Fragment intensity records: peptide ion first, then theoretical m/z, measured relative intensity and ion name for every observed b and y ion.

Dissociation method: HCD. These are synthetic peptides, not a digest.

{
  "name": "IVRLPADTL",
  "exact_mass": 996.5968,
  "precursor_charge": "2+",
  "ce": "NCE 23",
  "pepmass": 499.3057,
  "data": [[132.102, 32, "y1"], [213.160, 12, "b2"], [233.150, 43, "y2"], [290.202, 1, "b5²⁺"], [325.721, 2, "b6²⁺"], [348.177, 4, "y3"], [369.261, 10, "b3"], [383.235, 14, "b7²⁺"], [433.758, 100, "b8²⁺"], [482.345, 20, "b4"], [516.266, 15, "y5"], [579.398, 3, "b5"], [629.350, 6, "y6"], [650.435, 26, "b6"], [765.462, 82, "b7"], [785.452, 27, "y7"], [866.509, 74, "b8"], [884.520, 8, "y8"]]
}

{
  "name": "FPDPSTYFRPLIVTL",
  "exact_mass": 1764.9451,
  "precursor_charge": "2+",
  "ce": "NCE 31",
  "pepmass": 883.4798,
  "data": [[132.102, 11, "y1"], [233.150, 74, "y2"], [245.128, 31, "b2"], [332.218, 10, "y3"], [360.155, 100, "b3"], [457.208, 8, "b4"], [544.240, 3, "b5"], [655.439, 6, "y6"], [661.332, 23, "b11²⁺"], [703.906, 34, "y12²⁺"], [717.874, 41, "b12²⁺"], [767.409, 43, "b13²⁺"], [808.351, 4, "b7"], [809.946, 15, "y14²⁺"], [811.540, 11, "y7"], [817.932, 20, "b14²⁺"], [958.608, 19, "y8"], [1111.521, 6, "b9"], [1121.672, 20, "y9"], [1222.719, 14, "y10"], [1309.751, 14, "y11"], [1321.658, 5, "b11"], [1406.804, 92, "y12"], [1434.742, 12, "b12"], [1521.831, 29, "y13"], [1533.810, 8, "b13"]]
}

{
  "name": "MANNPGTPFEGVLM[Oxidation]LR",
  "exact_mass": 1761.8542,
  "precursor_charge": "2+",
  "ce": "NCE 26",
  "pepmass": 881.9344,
  "data": [[175.119, 2, "y1"], [203.085, 4, "b2"], [288.203, 3, "y2"], [317.128, 10, "b3"], [431.171, 25, "b4"], [435.238, 5, "y3"], [539.292, 6, "y9²⁺"], [548.323, 8, "y4"], [585.245, 2, "b6"], [666.853, 31, "y12²⁺"], [686.293, 14, "b7"], [704.412, 12, "y6"], [723.874, 5, "y13²⁺"], [833.455, 3, "y7"], [980.523, 4, "y8"], [1077.576, 100, "y9"], [1178.624, 9, "y10"], [1235.645, 9, "y11"], [1332.698, 52, "y12"]]
}

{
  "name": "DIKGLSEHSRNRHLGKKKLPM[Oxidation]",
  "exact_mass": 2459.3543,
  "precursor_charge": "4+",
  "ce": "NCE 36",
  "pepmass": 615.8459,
  "data": [[166.053, 10, "y1"], [229.118, 3, "b2"], [263.106, 36, "y2"], [376.190, 1, "y3"], [573.330, 6, "y14³⁺"], [616.344, 100, "y15³⁺"], [645.355, 6, "y16³⁺"], [653.033, 2, "b17³⁺"], [683.050, 8, "y17³⁺"], [695.731, 4, "b18³⁺"], [702.057, 79, "y18³⁺"], [733.426, 14, "b19³⁺"], [744.755, 53, "y19³⁺"]]
}

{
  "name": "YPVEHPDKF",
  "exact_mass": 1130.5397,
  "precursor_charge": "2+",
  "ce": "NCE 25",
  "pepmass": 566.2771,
  "data": [[166.086, 11, "y1"], [261.123, 15, "b2"], [294.181, 13, "y2"], [483.738, 48, "b8²⁺"], [484.745, 100, "y8²⁺"], [506.261, 24, "y4"], [626.293, 21, "b5"], [643.320, 13, "y5"], [772.362, 14, "y6"], [838.373, 15, "b7"], [871.431, 33, "y7"], [968.484, 24, "y8"]]
}

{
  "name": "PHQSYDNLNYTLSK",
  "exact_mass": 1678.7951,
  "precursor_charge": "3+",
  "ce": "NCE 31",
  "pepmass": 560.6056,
  "data": [[147.113, 19, "y1"], [234.145, 34, "y2"], [235.119, 29, "b2"], [307.140, 2, "b5²⁺"], [347.229, 28, "y3"], [363.178, 14, "b3"], [364.654, 20, "b6²⁺"], [419.737, 2, "y7²⁺"], [421.675, 25, "b7²⁺"], [448.277, 34, "y4"], [450.210, 21, "b4"], [478.217, 10, "b8²⁺"], [535.239, 5, "b9²⁺"], [611.340, 60, "y5"], [613.273, 10, "b5"], [616.770, 3, "b10²⁺"], [725.383, 100, "y6"], [728.300, 28, "b6"], [838.467, 11, "y7"], [842.343, 76, "b7"], [952.510, 5, "y8"], [955.427, 9, "b8"], [1067.537, 3, "y9"], [1069.470, 4, "b9"]]
}

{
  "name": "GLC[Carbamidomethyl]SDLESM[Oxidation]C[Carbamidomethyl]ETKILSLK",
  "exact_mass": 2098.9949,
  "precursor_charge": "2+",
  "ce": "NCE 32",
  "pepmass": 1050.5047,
  "data": [[147.113, 47, "y1"], [171.113, 18, "b2"], [260.197, 38, "y2"], [331.143, 60, "b3"], [347.229, 100, "y3"], [418.175, 7, "b4"], [460.313, 74, "y4"], [533.202, 32, "b5"], [573.397, 43, "y5"], [619.828, 4, "y10²⁺"], [646.286, 19, "b6"], [663.344, 10, "y11²⁺"], [701.492, 25, "y6"], [727.865, 6, "y12²⁺"], [775.329, 19, "b7"], [784.407, 16, "y13²⁺"], [802.540, 29, "y7"], [841.921, 9, "y14²⁺"], [862.361, 6, "b8"], [885.437, 11, "y15²⁺"], [931.582, 12, "y8"], [965.452, 27, "y16²⁺"], [1021.994, 4, "y17²⁺"], [1091.613, 27, "y9"], [1238.648, 15, "y10"], [1325.680, 56, "y11"], [1454.723, 35, "y12"], [1527.612, 4, "b13"], [1567.807, 12, "y13"], [1640.696, 8, "b14"], [1682.834, 7, "y14"], [1753.781, 9, "b15"], [1769.866, 8, "y15"]]
}

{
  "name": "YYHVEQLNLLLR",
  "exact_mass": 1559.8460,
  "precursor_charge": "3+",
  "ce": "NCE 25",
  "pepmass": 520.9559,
  "data": [[175.119, 18, "y1"], [288.203, 46, "y2"], [401.287, 100, "y3"], [410.685, 36, "b6²⁺"], [464.193, 12, "b3"], [467.227, 15, "b7²⁺"], [514.371, 90, "y4"], [524.248, 26, "b8²⁺"], [580.790, 12, "b9²⁺"], [628.414, 88, "y5"], [820.362, 75, "b6"], [933.446, 25, "b7"], [1047.489, 37, "b8"]]
}

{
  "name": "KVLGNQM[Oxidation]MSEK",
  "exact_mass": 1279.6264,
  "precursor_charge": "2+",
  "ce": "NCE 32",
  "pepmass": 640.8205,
  "data": [[147.113, 26, "y1"], [228.171, 28, "b2"], [276.155, 8, "y2"], [341.255, 16, "b3"], [363.187, 20, "y3"], [494.228, 14, "y4"], [527.239, 14, "y9²⁺"], [769.322, 7, "y6"], [883.365, 11, "y7"], [940.386, 53, "y8"], [1005.486, 12, "b9"], [1053.470, 100, "y9"], [1134.528, 11, "b10"], [1152.539, 52, "y10"]]
}

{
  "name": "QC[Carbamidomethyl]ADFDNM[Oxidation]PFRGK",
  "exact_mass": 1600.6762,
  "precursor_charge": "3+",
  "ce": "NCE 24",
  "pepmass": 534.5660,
  "data": [[147.113, 7, "y1"], [289.096, 6, "b2"], [302.682, 17, "y5²⁺"], [433.221, 20, "y7²⁺"], [490.735, 8, "y8²⁺"], [507.304, 4, "y4"], [564.269, 43, "y9²⁺"], [604.357, 40, "y5"], [621.782, 71, "y10²⁺"], [657.301, 100, "y11²⁺"], [737.316, 11, "y12²⁺"], [851.299, 6, "b7"]]
}

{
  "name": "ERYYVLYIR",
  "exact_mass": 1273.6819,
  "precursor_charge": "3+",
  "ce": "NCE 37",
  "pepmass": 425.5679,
  "data": [[175.119, 58, "y1"], [226.137, 1, "y3²⁺"], [282.679, 1, "y4²⁺"], [286.151, 42, "b2"], [288.203, 34, "y2"], [449.214, 37, "b3"], [451.266, 100, "y3"], [564.350, 81, "y4"], [612.278, 72, "b4"], [663.419, 7, "y5"], [711.346, 23, "b5"], [824.430, 2, "b6"]]
}

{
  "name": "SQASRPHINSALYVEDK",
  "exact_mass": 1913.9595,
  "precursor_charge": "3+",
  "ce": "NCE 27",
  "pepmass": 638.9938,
  "data": [[147.113, 7, "y1"], [216.098, 28, "b2"], [262.140, 19, "y2"], [287.135, 4, "b3"], [374.167, 1, "b4"], [382.694, 21, "b7²⁺"], [391.182, 5, "y3"], [439.236, 13, "b8²⁺"], [490.251, 5, "y4"], [496.257, 15, "b9²⁺"], [530.268, 4, "b5"], [539.773, 8, "b10²⁺"], [575.292, 12, "b11²⁺"], [576.301, 2, "y10²⁺"], [627.321, 13, "b6"], [631.834, 25, "b12²⁺"], [653.314, 10, "y5"], [693.357, 4, "y12²⁺"], [713.365, 15, "b13²⁺"], [762.900, 9, "b14²⁺"], [764.380, 18, "b7"], [766.398, 8, "y6"], [771.407, 3, "y13²⁺"], [814.923, 23, "y14²⁺"], [827.421, 10, "b15²⁺"], [837.435, 6, "y7"], [850.442, 100, "y15²⁺"], [877.464, 2, "b8"], [884.934, 7, "b16²⁺"], [914.471, 1, "y16²⁺"], [924.467, 11, "y8"], [991.507, 1, "b9"], [1038.510, 20, "y9"], [1149.576, 1, "b11"], [1151.594, 3, "y10"], [1262.660, 1, "b12"]]
}

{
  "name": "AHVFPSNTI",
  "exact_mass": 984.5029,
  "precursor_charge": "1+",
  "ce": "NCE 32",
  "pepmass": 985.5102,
  "data": [[209.103, 50, "b2"], [308.172, 100, "b3"], [455.240, 28, "b4"], [531.277, 42, "y5"], [678.346, 24, "y6"], [753.368, 3, "b7"], [854.416, 2, "b8"], [914.473, 2, "y8"]]
}

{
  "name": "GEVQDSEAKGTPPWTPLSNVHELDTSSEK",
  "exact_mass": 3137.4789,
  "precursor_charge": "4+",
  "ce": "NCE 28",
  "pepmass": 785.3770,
  "data": [[147.113, 14, "y1"], [187.071, 38, "b2"], [276.155, 5, "y2"], [286.140, 13, "b3"], [363.187, 6, "y3"], [382.188, 4, "y10³⁺"], [450.219, 5, "y4"], [519.258, 5, "y14³⁺"], [523.243, 15, "y9²⁺"], [551.267, 27, "y5"], [647.318, 12, "y17³⁺"], [666.294, 10, "y6"], [673.315, 20, "y12²⁺"], [679.669, 100, "y18³⁺"], [729.857, 14, "y13²⁺"], [732.359, 7, "y20³⁺"], [744.362, 6, "b21³⁺"], [745.300, 4, "b7"], [778.384, 92, "y14²⁺"], [779.378, 52, "y7"], [828.907, 34, "y15²⁺"], [870.761, 6, "y24³⁺"], [908.421, 26, "y8"], [909.103, 10, "y25³⁺"], [921.947, 10, "y16²⁺"], [944.432, 4, "b9"], [970.473, 23, "y17²⁺"], [984.812, 4, "y27³⁺"], [1001.453, 8, "b10"], [1019.000, 62, "y18²⁺"], [1045.480, 26, "y9"], [1047.510, 7, "b20²⁺"], [1102.501, 40, "b11"], [1197.600, 4, "y22²⁺"], [1258.591, 7, "y11"], [1345.623, 14, "y12"], [1458.707, 4, "y13"], [1555.760, 13, "y14"]]
}